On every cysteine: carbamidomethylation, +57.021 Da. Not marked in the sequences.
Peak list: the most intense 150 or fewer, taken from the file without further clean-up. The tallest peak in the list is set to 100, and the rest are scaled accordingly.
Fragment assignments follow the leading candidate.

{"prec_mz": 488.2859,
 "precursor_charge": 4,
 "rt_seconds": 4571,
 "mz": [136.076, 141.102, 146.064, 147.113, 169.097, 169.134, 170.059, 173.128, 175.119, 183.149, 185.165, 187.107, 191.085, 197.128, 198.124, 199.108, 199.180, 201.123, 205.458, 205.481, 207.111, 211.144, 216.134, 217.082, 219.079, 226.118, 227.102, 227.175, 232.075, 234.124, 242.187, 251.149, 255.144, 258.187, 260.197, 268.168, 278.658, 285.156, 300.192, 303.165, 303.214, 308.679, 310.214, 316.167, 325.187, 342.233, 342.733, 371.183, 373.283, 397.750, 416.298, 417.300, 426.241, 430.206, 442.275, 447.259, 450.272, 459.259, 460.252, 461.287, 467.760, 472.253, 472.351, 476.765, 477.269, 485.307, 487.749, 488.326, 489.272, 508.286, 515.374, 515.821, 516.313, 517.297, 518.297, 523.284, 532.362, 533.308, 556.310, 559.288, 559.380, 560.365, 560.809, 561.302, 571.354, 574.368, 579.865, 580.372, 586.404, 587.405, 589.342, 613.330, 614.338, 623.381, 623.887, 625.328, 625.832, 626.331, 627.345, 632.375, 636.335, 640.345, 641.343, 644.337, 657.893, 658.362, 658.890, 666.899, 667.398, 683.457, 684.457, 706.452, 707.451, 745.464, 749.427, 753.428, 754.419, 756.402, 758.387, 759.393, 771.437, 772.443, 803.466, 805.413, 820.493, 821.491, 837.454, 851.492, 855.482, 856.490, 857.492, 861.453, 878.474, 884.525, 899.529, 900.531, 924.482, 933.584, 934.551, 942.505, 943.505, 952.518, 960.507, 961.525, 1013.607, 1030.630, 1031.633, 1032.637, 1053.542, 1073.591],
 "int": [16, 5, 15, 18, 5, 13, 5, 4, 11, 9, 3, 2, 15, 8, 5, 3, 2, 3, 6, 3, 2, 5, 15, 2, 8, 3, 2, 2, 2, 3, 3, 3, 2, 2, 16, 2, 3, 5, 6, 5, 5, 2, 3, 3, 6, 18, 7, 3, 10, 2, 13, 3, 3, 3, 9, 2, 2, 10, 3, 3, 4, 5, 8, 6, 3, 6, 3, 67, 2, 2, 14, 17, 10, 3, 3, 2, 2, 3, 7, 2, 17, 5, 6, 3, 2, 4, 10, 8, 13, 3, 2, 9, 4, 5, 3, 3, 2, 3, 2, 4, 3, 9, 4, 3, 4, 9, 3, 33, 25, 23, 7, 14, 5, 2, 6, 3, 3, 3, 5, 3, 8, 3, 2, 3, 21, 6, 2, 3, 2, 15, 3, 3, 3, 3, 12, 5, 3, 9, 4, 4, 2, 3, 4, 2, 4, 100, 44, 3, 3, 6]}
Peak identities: 136.076 (imm Y); 169.134 (a_2+); 175.119 (y_1+); 197.128 (b_2+); 258.187 (y_4++); 268.168 (internal PAV); 303.214 (y_2+); 310.214 (b_3+); 342.233 (y_6++); 342.733 (y_6++ 13C); 397.750 (y_7-H2O++); 416.298 (y_3+); 417.300 (y_3+ 13C); 426.241 (b_7++); 450.272 (y_8++); 467.760 (b_8-H2O++); 476.765 (b_8++); 477.269 (b_8++ 13C); 515.374 (y_4+); 517.297 (b_9-H2O++); 560.809 (b_10-H2O++); 561.302 (b_10-NH3++); 586.404 (y_5+); 587.405 (y_5+ 13C); 625.328 (b_11-H2O++); 625.832 (b_11-H2O++ 13C); 626.331 (b_11-H2O++ 13C2); 683.457 (y_6+); 684.457 (y_6+ 13C); 899.529 (y_8+); 900.531 (y_8+ 13C); 952.518 (b_8+)
Assignment: PVLLHYQTVSEPAVIKR
Estimated confidence: confident, 99%
Molecular formula: C90H148N24O24; Precursor mass error: +2.4 ppm; Share of listed intensity explained: 20%; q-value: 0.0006; Protein: HBS1-like protein (HBS1L, Q9Y450); Location: 599-615; Organism: Homo sapiens

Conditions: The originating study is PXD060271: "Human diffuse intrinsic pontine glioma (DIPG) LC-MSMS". Source species: Homo sapiens. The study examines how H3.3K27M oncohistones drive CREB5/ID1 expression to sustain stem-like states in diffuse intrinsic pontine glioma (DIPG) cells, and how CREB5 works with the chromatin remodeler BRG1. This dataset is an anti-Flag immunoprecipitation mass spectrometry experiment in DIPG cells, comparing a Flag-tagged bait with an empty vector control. Protein digestion was performed with trypsin. The measurements used Q Exactive HF as the mass spectrometer and HCD for fragmentation.